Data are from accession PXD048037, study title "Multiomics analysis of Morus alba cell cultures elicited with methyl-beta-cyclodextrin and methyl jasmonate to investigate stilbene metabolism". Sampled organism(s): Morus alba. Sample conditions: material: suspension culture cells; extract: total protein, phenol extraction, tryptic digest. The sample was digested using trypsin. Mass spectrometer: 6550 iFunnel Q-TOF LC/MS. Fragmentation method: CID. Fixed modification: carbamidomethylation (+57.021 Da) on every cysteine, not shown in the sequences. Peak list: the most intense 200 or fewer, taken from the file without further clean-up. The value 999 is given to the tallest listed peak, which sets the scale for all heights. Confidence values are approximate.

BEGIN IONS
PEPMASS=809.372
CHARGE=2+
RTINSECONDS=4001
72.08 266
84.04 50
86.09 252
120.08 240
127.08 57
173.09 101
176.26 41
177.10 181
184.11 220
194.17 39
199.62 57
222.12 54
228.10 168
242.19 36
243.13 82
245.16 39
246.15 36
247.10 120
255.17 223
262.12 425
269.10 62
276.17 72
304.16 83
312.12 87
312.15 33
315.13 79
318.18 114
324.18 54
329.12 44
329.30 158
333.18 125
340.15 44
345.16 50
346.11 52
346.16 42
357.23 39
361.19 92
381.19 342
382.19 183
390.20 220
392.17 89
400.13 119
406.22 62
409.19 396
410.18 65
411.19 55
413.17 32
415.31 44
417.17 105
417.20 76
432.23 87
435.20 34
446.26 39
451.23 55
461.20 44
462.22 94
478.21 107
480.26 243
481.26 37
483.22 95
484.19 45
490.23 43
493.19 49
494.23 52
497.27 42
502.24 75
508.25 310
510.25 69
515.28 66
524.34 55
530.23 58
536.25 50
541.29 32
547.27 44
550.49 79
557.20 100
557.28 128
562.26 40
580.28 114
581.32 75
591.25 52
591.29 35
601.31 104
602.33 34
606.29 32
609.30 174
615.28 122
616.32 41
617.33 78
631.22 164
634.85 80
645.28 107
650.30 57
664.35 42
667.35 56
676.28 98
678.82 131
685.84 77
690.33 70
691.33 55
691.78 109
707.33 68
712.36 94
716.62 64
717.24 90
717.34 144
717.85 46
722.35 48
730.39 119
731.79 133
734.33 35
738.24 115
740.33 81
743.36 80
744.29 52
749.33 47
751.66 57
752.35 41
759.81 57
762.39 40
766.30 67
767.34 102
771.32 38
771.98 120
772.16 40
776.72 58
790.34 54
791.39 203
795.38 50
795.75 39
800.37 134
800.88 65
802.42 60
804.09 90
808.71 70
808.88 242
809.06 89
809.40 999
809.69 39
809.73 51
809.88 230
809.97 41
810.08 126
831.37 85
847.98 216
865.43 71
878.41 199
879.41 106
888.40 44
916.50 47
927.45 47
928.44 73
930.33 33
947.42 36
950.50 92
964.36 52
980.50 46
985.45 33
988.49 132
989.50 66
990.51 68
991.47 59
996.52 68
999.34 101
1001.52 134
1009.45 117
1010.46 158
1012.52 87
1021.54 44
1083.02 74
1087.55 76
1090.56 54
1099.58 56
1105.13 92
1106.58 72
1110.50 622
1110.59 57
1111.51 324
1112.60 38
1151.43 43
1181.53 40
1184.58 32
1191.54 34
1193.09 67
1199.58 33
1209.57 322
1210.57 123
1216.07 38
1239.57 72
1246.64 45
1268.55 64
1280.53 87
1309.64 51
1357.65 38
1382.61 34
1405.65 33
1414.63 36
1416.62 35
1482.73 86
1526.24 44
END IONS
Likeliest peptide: GFGFVTMSTVEEADK
Posterior probability: 90%
Mods: none; Calculated monoisotopic mass: 1616.7392 Da; Share of listed intensity explained: 29%; Residues the ladder does not order: G1-F2, V10-E11, A13-K15
Assignments: Imm-V = 72.08, Imm-E-H2O = 84.04, Imm-F = 120.08, a2 = 177.10, b3 = 262.12, y3 = 333.18, a4 = 381.19, a4 13C = 382.19, b4 = 409.19, int. STVE = 417.20, y4 = 462.22, b5-H2O = 490.23, b5 = 508.25, b6-H2O = 591.29, b6 = 609.30, y12++ = 678.82, y6 = 690.33, y13++ = 707.33, b7-H2O = 722.35, b7 = 740.33, y7 = 791.39, parent-H2O++ = 800.37, y8 = 878.41, y8 13C = 879.41, y9 = 1009.45, y10 = 1110.50, y10 13C = 1111.51, y11-H2O = 1191.54, y11 = 1209.57, y11 13C = 1210.57